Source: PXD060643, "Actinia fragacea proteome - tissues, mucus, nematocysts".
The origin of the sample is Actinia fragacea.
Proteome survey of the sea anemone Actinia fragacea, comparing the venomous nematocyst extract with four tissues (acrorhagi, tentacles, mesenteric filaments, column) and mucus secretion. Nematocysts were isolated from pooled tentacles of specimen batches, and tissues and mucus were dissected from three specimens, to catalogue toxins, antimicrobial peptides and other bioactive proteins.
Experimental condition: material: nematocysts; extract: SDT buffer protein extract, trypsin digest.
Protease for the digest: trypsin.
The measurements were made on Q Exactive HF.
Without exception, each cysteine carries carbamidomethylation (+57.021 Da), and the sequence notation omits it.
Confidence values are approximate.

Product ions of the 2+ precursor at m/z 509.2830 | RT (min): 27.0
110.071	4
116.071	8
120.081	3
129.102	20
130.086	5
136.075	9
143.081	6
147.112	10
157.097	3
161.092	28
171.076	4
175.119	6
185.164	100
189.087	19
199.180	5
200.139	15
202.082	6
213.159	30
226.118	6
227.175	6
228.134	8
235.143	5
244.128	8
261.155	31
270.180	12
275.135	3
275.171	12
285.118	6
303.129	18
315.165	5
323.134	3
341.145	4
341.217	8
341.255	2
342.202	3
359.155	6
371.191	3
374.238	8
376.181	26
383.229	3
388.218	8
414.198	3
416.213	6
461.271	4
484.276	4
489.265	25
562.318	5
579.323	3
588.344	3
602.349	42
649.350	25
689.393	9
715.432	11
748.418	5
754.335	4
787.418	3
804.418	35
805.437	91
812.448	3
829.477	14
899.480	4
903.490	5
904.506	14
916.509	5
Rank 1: TSNILIDNK (99%)
PTMs: none
Calculated monoisotopic mass: 1016.5502 Da
Share of listed intensity explained: 40%
Bonds covered: 8 of 8
Protein: Ankyrin-3-like (LOC116290152, A0A6P8H994)
Location: 319-327
Interpreted peaks:
129.102  y1-H2O
130.086  y1-NH3
147.112  y1
161.092  a2
171.076  b2-H2O
189.087  b2
244.128  y2-NH3
261.155  y2
275.135  a3
285.118  b3-H2O
303.129  b3
315.165  int(SNI)
341.217  int(NIL)
342.202  int(LID)
359.155  y3-NH3
376.181  y3
388.218  a4
416.213  b4
489.265  y4
602.349  y5
715.432  y6
812.448  y7-NH3
829.477  y7
899.480  y8-NH3
916.509  y8
Probable second peptide in the scan: IVGVSTSVGAK/2 at m/z 509.30, with b2 213.159, b3 270.180, y3 275.171, y4 374.238, y5 461.271, y6 562.318, y7 649.350, y8 748.418, y9 805.437, y10 904.506